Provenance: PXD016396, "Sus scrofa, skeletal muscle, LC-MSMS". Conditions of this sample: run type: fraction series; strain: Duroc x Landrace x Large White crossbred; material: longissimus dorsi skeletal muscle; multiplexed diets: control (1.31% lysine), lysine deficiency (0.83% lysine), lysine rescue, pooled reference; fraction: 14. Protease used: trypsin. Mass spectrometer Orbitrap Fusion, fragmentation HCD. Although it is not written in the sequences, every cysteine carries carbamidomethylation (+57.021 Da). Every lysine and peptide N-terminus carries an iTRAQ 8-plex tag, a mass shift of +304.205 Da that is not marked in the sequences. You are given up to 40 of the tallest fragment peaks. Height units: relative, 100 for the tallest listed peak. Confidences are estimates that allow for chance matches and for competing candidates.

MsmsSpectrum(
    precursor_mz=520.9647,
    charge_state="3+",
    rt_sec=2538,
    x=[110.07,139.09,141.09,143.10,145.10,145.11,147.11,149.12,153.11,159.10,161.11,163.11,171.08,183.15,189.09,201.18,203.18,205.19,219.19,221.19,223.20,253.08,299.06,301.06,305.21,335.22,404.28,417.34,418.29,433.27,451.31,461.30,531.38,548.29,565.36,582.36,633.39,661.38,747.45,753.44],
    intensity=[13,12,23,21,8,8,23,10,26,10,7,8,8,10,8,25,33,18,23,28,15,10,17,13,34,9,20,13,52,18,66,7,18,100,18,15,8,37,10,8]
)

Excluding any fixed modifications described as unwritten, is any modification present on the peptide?
No modification to report.

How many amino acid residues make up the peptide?
Residue count: 8.

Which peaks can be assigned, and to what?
{"305.21": "intact tag", "433.27": "b1", "451.31": "y1", "548.29": "b2", "565.36": "y2", "633.39": "a3", "661.38": "b3", "753.44": "y4"}

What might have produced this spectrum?
QDLFSTNK
ID confidence: almost certain
Other possibilities: -

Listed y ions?
y1, y2 and y4.